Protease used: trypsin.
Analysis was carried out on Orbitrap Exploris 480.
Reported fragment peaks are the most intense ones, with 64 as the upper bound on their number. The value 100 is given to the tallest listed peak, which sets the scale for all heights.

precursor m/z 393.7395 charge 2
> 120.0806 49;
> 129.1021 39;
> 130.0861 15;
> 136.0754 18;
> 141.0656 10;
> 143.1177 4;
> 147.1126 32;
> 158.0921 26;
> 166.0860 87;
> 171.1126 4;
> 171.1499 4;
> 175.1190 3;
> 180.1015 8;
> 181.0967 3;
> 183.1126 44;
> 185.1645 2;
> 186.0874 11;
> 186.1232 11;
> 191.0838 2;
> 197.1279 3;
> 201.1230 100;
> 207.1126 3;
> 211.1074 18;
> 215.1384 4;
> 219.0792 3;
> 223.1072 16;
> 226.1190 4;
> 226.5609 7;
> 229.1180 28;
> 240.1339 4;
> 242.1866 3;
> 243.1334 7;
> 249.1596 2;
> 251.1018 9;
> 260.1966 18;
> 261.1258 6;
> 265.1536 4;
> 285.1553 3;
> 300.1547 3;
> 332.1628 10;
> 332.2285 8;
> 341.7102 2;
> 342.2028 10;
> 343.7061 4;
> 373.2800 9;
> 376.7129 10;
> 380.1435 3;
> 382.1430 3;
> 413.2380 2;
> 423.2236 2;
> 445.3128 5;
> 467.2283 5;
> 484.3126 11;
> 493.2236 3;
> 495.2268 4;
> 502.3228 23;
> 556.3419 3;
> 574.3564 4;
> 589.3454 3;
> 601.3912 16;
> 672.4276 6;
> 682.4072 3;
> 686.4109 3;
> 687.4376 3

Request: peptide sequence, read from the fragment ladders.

Precursor (2+) at m/z 393.7395: neutral mass 785.464 Da.

y-ion ladder, read starting at the C-terminus, from H2O plus a proton (19.018):
y1 147.1126: +128.0948 = K
y2 260.1966: +113.0840 = L/I
y3 373.2800: +113.0834 = L/I
y4 502.3228: +129.0428 = E
y5 601.3912: +99.0684 = V
y6 672.4276: +71.0364 = A
Taking the last y ion from MH+ leaves 114.04 = N

b series, N-terminal end first, starting from the mass of a proton (1.007):
b2 186.0874: +185.0801 = a gap (could be A + N, or G + Q, in either order)
b3 285.1553: +99.0679 = V

The peptide matched here is NAVELLK; its mass is calculated as 785.465 Da. Caveat: nothing in these steps tells L from I.

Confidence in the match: very high, 99%
Labelled peaks: y1-H2O at 129.1021, y1-NH3 at 130.0861, y1 at 147.1126, a2 at 158.0921, b2 at 186.0874, y2-H2O at 242.1866, y2 at 260.1966, b3 at 285.1553, int AVE at 300.1547, int VEL at 342.2028, y3 at 373.2800, int AVEL at 413.2380, y4-H2O at 484.3126, y4 at 502.3228, y5 at 601.3912, y6 at 672.4276
Looks chimeric with: IM(+15.99)AYIEIGKK/3 at m/z 394.56, with b2 at 261.1258, b3 at 332.1628, y3 at 332.2285, y4 at 445.3128, b4 at 495.2268, y5 at 574.3564, y6 at 687.4376